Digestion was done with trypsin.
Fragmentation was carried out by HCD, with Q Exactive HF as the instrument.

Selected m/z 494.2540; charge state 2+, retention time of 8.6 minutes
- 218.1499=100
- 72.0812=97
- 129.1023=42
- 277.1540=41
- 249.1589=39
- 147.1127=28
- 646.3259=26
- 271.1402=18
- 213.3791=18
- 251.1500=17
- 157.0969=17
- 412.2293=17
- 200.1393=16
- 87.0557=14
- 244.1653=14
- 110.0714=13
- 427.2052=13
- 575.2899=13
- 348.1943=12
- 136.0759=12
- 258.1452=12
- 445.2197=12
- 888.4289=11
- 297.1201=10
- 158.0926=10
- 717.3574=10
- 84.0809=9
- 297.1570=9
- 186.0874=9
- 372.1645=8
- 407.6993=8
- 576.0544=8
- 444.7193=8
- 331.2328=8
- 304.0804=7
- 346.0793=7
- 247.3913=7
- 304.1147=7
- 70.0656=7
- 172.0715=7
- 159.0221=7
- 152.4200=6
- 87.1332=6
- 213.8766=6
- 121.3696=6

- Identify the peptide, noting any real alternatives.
    VGNAAYHQK: 0.99

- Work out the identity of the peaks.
  147.11 is y_1, 412.23 is y_3, 575.29 is y_4, 646.33 is y_5, 888.43 is y_8, 444.72 is y_8++, 157.10 is b_2, 271.14 is b_3, 258.15 is y_2-NH3, 407.70 is y_7-NH3++, 129.10 is a_2, 158.09 is internal-NA-CO, 172.07 is internal-GN, 186.09 is internal-NA, 372.16 is internal-AYH, 72.08 is Imm-V, 84.08 is Imm-K-NH3, 87.06 is Imm-N, 110.07 is Imm-H, 136.08 is Imm-Y

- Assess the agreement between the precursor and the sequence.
  That is an error of +0.1 ppm, since the calculated m/z is 494.2540.

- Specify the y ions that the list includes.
  y1, y3, y4, y5 and y8.